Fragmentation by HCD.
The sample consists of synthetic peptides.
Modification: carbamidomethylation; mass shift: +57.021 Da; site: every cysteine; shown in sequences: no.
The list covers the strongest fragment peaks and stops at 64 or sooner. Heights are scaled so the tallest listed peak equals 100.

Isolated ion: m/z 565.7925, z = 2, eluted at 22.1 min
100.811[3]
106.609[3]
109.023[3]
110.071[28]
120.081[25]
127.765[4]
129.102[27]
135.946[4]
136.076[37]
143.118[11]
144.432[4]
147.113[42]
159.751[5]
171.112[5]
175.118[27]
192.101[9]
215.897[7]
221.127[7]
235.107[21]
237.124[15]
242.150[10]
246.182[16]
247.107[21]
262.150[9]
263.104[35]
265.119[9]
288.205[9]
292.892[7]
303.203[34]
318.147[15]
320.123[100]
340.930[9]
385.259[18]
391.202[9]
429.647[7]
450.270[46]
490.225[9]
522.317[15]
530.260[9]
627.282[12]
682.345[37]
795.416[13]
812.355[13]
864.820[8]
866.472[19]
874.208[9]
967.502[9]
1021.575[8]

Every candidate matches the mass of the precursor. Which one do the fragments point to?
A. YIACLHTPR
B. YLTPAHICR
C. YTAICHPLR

C, namely YTAICHPLR. Matching the b and y ions to the spectrum gives 2 for A, 2 for B and 9 for C.

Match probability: 99%
Fragment ions: 110.071 = H immonium, 136.076 = Y immonium, 175.118 = y1, 237.124 = a2, 247.107 = b2-H2O, 265.119 = b2, 288.205 = y2, 318.147 = b3-H2O, 385.259 = y3, 522.317 = y4, 682.345 = y5, 795.416 = y6, 866.472 = y7, 967.502 = y8